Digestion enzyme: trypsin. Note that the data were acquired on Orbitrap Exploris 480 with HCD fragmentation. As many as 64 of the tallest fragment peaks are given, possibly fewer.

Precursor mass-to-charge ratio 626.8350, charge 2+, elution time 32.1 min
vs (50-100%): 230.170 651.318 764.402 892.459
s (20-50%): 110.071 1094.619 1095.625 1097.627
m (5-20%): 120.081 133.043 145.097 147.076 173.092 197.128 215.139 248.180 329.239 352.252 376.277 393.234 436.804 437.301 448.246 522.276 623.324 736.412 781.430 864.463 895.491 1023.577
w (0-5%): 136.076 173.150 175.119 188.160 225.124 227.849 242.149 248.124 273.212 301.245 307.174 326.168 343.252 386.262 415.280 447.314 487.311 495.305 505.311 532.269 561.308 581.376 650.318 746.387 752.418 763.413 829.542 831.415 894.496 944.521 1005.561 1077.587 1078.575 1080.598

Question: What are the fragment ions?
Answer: 147.076 y2 +AG, 248.124 y3 +T, 393.234 b1 +(tmt)-Y, 522.276 b2 +E, 651.318 b3 +E, 764.402 b4 +L, 892.459 b5 +Q, 746.387 b4-18, 623.324 a3, 736.412 a4, 864.463 a5, 136.076 immonium Y, 230.170 intact tag

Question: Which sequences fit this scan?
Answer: (tmt)-YEELQITAG
ID confidence: 0.99

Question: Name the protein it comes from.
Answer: Keratin, type II cytoskeletal 6B (KRT6B, P04259), residues 360 to 368; number of other genes with the same peptide: 1.

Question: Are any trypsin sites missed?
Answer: The peptide contains none.

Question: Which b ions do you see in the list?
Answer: b1, b2, b3, b4 and b5.

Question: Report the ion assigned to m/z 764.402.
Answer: Assignment for m/z 764.402: b4, i.e. the first 4 residues (YEEL), charge 1+.